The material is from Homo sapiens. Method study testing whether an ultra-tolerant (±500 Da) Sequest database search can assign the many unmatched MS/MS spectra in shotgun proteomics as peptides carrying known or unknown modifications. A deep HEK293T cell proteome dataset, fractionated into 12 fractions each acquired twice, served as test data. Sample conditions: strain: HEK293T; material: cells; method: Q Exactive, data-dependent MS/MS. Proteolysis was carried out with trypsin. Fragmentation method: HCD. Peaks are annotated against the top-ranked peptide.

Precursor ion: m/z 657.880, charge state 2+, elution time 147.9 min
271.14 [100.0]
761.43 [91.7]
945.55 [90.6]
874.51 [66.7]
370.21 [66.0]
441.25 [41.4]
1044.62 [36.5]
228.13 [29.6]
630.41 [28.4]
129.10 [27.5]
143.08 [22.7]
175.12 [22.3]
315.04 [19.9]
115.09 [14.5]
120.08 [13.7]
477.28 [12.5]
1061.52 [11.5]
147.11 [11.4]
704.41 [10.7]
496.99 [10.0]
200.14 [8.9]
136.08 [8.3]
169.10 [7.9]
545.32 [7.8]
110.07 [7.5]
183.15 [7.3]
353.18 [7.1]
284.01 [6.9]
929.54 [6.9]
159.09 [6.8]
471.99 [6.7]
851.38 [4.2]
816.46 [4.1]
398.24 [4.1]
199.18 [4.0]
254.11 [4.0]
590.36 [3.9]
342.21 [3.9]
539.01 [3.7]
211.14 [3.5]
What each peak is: 175.12 (y1); 477.28 (y4); 590.36 (y5); 704.41 (y6); 761.43 (y7); 874.51 (y8); 945.55 (y9); 1044.62 (y10); 143.08 (b1); 271.14 (b2); 370.21 (b3); 441.25 (b4); 254.11 (b2-NH3); 353.18 (b3-NH3); 115.09 (a1); 342.21 (a3); 200.14 (int(QV-CO)); 228.13 (int(QV)); 398.24 (int(LGNI))
Assignment: [Carbamyl]-VQVALGNISSKR
Estimated confidence: 0.99
Also possible: nothing close
Explained intensity: 75%; Source protein: Dynactin subunit 3 (DCTN3, O75935); Location: 40-51; Species: Homo sapiens; Observed mass: 1313.745 Da